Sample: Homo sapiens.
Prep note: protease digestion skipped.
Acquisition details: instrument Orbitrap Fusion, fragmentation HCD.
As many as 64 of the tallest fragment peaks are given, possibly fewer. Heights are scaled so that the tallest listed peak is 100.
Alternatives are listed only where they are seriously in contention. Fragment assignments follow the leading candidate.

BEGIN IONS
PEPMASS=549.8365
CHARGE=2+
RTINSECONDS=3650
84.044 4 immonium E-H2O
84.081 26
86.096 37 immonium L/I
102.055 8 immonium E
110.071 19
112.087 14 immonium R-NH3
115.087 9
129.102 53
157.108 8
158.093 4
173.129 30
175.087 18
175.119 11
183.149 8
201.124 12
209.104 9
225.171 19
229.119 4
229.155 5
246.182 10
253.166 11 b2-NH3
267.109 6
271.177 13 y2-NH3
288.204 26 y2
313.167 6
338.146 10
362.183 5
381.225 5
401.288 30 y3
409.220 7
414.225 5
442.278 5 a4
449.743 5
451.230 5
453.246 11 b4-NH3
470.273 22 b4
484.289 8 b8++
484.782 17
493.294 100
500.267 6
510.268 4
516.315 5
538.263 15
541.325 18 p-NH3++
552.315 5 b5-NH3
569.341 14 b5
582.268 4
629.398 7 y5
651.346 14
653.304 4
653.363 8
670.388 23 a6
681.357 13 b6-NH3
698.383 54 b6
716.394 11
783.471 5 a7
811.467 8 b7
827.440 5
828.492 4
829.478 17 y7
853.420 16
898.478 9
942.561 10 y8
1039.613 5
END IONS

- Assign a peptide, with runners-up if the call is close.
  {"RLAEVELRL": 0.99}

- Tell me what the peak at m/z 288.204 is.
  The ion at m/z 288.204 is y2, corresponding to the last 2 residues (RL), charge 1+.